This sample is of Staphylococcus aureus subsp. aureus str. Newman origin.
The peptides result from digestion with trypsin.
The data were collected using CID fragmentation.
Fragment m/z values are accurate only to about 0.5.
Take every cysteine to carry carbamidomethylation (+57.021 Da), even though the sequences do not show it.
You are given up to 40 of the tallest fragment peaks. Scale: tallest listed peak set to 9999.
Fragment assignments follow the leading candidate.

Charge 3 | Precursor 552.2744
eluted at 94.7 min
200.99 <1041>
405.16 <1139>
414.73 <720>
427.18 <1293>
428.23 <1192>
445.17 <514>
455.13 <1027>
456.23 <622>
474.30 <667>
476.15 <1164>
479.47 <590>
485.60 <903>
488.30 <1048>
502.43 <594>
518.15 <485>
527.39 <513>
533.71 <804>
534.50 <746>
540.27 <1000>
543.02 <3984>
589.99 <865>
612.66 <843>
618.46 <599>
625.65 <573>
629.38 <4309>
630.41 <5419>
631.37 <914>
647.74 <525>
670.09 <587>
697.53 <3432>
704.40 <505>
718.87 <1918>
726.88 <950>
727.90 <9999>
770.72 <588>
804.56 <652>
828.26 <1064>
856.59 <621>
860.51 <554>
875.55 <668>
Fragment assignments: 405.16 y4+ | 476.15 y5+ | 704.40 y7+ | 727.90 y15++ | 200.99 b2+ | 533.71 b11++ | 625.65 b13++ | 697.53 b15++ | 718.87 y15-H2O++
Assignment: TVPSFFGGSADLAGSNK [highly likely]
Molecular formula: C73H111N19O25
Calculated monoisotopic mass: 1653.7999 Da
Error: +0.9 ppm
Matched intensity: 37%
Backbone bonds with an ion: 6 of 16
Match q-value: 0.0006
From protein: Transketolase (tkt, P66962)
Organism: Staphylococcus aureus
Order taken from the database: T1-V2, P3-A10, G14-S15, N16-K17